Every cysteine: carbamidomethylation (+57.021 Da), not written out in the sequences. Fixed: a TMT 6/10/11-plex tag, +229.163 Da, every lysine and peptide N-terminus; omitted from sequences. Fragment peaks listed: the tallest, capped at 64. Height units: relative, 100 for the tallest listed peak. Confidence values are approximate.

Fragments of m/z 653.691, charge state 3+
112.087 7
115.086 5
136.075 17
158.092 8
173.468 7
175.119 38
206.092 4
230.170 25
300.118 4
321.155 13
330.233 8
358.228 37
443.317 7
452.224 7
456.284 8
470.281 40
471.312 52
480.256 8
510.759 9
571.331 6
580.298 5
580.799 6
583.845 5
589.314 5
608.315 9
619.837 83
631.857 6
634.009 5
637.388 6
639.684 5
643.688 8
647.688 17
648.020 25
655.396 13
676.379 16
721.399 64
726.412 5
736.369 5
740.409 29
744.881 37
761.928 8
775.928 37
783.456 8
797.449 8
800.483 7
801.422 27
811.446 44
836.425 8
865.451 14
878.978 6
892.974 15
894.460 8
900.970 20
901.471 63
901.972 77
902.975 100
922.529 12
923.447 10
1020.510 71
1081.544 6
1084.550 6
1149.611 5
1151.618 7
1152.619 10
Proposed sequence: QLPSQRPSDLQAAYR
Assignment confidence: 0.99
Modified residues: only the fixed ones | Formula: C82[13C]4H140N25[15N]O26 | Bonds covered: 12 of 14 | Source protein: Multifunctional tryptophan biosynthesis protein (CTHT_0070860, G0SFH6) | Location: 263-277 | Organism: Chaetomium thermophilum | Neutral mass: 1958.051 Da
Assignments:
ion	m/z
b9^2	619.837
y9	1020.510
y6	721.399
b2	471.312
b13^2	811.446
b6^2	470.281
y1	175.119
y13^2	744.881
b1	358.228
b12^2	775.928
b11^2	740.409
y14^2	801.422
p-17^3	648.020
cleaved tag	230.170
p-18^3	647.688
imm(Y)	136.075
b10^2	676.379
b14^2	892.974
b4	655.396
y2-17	321.155
b6-17	922.529
y5	608.315
y9^2	510.759
b5	783.456
y7	836.425
a1	330.233
y4	480.256
y1-17	158.092
a2	443.317
imm(R-17)	112.087
y10-17^2 isotope	580.799
b4-18	637.388
y13-17^2	736.369
y10-17^2	580.298
int(PSD)	300.118

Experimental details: The analysed material came from Thermochaetoides thermophila. Sample details: strain: CGMCC 3.17990; material: mycelium; medium: CCM medium; time: 3 days growth; temperature: 30, 50 and 55 °C mixed in one TMT set; fraction: 17. The protease used was trypsin. Mass spectrometer Q Exactive Plus, fragmentation HCD.